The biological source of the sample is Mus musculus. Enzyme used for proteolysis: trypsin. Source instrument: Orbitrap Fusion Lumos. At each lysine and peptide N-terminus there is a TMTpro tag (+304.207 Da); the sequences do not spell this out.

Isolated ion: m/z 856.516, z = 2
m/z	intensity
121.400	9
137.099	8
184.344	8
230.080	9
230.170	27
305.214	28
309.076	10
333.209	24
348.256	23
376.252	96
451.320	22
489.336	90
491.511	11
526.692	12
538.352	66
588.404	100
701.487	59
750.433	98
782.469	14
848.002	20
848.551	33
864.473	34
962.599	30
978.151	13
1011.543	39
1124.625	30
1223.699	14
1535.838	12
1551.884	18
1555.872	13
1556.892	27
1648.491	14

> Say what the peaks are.
b3 (588.404); y4 (750.433); b1 (376.252); b2 (489.336); y2 (538.352); b4 (701.487); y6 (1011.543); y5 (864.473); b5 (848.551); y7 (1124.625); b6 (962.599); cleaved tag (305.214); a1 (348.256); y1 (451.320); precursor-NH3++ (848.002); y8 (1223.699)

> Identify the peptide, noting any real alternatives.
1. AIVLFNPDSK: 99%

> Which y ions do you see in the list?
y1, y2, y4, y5, y6, y7 and y8.

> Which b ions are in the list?
b1, b2, b3, b4, b5 and b6.

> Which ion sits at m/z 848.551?
m/z 848.551 represents b5, namely the first 5 residues (AIVLF), charge 1+.